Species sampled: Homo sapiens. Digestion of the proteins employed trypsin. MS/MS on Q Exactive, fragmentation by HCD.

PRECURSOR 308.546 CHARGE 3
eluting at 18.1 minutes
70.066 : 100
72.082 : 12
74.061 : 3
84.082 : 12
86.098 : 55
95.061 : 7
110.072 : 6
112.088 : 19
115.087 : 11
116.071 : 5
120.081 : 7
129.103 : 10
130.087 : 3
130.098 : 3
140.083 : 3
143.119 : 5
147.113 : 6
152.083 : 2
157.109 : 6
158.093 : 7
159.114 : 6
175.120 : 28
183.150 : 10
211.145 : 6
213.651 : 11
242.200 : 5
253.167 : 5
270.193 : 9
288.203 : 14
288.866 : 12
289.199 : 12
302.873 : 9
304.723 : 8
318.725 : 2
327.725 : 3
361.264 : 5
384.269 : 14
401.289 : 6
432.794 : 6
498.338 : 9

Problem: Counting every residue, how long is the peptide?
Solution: Peptide length = 7 residues.

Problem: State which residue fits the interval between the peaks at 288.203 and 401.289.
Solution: Gap: 113.086 | Match: leucine or isoleucine (L/I) | Residue mass: 113.084

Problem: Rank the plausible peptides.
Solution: RLRPLLR 0.99

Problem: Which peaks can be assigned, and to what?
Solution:
m/z 70.066: P immonium
m/z 86.098: L/I immonium
m/z 175.120: y1+
m/z 112.088: R-NH3 immonium
m/z 384.269: y6++
m/z 288.203: y2+
m/z 213.651: b3++
m/z 183.150: int(PL-CO)
m/z 270.193: b2+
m/z 498.338: y4+
m/z 302.873: parent-NH3+++
m/z 158.093: y1-NH3+
m/z 211.145: int(PL)
m/z 401.289: y3+
m/z 157.109: y1-H2O+
m/z 253.167: b2-NH3+
m/z 242.200: a2+
m/z 327.725: y5++
m/z 318.725: b5++

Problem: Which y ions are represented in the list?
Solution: y1, y2, y3, y4, y5 and y6.